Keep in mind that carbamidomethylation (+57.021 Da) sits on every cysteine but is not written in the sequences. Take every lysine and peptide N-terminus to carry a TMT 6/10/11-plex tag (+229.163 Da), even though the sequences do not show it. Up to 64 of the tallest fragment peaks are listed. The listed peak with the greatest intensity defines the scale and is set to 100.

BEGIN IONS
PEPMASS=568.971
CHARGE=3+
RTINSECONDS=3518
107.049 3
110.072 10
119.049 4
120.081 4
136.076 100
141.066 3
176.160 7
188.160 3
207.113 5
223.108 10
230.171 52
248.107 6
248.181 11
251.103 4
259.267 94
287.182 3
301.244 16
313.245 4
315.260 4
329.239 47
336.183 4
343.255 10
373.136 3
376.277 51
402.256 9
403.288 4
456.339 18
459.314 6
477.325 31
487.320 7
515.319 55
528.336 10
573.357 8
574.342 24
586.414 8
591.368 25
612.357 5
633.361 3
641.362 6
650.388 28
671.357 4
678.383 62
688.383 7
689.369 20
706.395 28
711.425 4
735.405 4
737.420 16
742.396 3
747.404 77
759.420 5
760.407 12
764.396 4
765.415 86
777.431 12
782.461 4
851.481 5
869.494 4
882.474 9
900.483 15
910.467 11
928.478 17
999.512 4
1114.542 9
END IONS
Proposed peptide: VWYSYADNTK [99%]
Modifications: only the fixed ones
Chemical formula: C74[13C]8H119N15[15N]2O22
Monoisotopic mass: 1703.8925 Da
Explained intensity: 75%
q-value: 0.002
Protein match: Spore coat protein E (cotE, P14016)
Order taken from the database: none
Interpreted peaks: 376.277: y1, 477.325: y2, 591.368: y3, 706.395: y4, 777.431: y5, 329.239: b1, 515.319: b2, 678.383: b3, 765.415: b4, 928.478: b5, 999.512: b6, 1114.542: b7, 459.314: y2-H2O, 573.357: y3-H2O, 574.342: y3-NH3, 287.182: y3-H2O^2, 688.383: y4-H2O, 689.369: y4-NH3, 759.420: y5-H2O, 760.407: y5-NH3, 747.404: b4-H2O, 910.467: b5-H2O, 301.244: a1, 487.320: a2, 650.388: a3, 737.420: a4, 900.483: a5, 223.108: int. YS-CO, 251.103: int. YS, 136.076: imm Y, 230.171: tag ion

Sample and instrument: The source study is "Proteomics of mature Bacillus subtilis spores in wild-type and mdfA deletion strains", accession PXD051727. Sample origin: Bacillus subtilis PY79. Protease used: trypsin. MS instrument: Orbitrap Fusion.